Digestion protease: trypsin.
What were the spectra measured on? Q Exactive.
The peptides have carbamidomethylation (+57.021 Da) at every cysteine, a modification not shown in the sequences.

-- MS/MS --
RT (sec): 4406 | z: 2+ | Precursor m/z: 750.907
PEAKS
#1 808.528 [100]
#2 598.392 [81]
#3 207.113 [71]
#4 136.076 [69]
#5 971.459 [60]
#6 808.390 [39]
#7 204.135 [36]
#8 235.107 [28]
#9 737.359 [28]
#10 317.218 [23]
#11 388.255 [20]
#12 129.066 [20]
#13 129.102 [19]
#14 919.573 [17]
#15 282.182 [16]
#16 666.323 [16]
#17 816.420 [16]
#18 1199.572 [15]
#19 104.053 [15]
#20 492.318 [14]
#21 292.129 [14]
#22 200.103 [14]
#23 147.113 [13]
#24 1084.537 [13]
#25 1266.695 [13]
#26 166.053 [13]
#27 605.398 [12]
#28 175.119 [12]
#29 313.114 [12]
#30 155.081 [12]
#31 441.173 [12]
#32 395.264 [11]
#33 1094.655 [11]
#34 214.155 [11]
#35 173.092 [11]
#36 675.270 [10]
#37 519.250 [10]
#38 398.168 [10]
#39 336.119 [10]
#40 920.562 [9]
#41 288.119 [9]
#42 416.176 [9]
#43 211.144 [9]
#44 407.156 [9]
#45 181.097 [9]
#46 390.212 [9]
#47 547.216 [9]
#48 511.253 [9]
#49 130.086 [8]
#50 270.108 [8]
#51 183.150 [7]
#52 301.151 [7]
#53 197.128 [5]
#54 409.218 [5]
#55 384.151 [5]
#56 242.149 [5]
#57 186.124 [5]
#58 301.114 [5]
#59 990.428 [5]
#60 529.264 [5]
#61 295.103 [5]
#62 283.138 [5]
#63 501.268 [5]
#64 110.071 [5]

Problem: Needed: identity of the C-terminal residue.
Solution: Lysine, i.e. K.

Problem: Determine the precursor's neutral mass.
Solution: 1499.799 Da. Working: subtract the proton mass 1.00728 from the m/z, then multiply by 2.

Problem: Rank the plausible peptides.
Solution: AYGDGTQPLPLALGK, 99%

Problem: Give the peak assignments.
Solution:
147.113,y1
204.135,y2
317.218,y3
388.255,y4
598.392,y6
808.528,y8
1094.655,y11
1266.695,y13
235.107,b2
292.129,b3
407.156,b4
129.102,y1-18
130.086,y1-17
186.124,y2-18
547.216,b6-18
675.270,b7-18
207.113,a2
183.150,internal PL-28
211.144,internal PL
242.149,internal ALG
282.182,internal PLA
336.119,internal YGD
395.264,internal LPLA
492.318,internal PLPLA
605.398,internal PLPLAL
136.076,immonium Y

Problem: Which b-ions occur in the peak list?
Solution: b2, b3 and b4.